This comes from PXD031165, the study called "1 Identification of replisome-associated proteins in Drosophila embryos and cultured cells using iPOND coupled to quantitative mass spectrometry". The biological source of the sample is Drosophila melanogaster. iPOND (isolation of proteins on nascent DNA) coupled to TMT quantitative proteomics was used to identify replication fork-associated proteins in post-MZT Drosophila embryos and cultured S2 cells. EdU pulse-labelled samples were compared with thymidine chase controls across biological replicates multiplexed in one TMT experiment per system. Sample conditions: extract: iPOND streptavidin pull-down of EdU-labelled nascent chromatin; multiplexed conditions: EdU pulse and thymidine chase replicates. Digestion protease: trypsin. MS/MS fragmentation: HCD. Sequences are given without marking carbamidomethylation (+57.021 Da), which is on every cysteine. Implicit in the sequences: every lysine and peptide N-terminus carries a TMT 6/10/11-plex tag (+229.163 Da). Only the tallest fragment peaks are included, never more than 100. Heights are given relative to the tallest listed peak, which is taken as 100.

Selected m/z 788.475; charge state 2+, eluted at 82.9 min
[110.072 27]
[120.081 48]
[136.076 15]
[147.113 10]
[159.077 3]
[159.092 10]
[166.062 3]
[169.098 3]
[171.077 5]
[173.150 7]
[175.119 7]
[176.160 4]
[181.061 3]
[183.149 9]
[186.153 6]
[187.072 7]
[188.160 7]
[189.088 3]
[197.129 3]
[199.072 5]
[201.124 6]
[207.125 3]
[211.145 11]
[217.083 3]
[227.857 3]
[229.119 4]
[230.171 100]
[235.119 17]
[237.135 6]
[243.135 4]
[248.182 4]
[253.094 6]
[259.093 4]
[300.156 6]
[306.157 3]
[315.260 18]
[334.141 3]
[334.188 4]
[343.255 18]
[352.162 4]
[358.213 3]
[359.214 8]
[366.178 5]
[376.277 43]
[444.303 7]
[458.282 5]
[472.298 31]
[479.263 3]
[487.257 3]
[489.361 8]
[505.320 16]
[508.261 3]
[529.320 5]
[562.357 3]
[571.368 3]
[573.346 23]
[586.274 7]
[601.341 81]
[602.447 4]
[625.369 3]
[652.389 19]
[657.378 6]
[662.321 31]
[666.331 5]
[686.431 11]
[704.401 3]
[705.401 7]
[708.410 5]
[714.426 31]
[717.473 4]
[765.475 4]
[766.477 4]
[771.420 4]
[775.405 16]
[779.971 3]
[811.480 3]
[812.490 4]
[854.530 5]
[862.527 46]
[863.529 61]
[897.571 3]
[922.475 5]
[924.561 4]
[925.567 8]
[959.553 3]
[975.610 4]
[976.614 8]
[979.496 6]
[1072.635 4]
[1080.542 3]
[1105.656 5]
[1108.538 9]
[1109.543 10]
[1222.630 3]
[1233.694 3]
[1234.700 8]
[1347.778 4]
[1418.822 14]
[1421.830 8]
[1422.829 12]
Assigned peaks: 376.277 = y1 +K | 505.320 = y2 +E | 652.389 = y3 +F | 765.475 = y4 +L | 862.527 = y5 +P | 975.610 = y6 +I | 1233.694 = y8 +EE | 343.255 = b1 +L | 472.298 = b2 +E | 601.341 = b3 +E | 714.426 = b4 +I | 811.480 = b5 +P | 924.561 = b6 +L | 315.260 = a1 | 444.303 = a2 | 573.346 = a3 | 686.431 = a4 | 358.213 = int. PLF | 487.257 = int. PLFE | 120.081 = imm(F) | 230.171 = intact tag
Peptide matches:
1) LEEIPLFEK (99%)
Calculated monoisotopic mass: 1574.9325 Da
Cleavages seen: 8 of 8
Observed mass: 1574.935 Da
Stretches of unproven order: none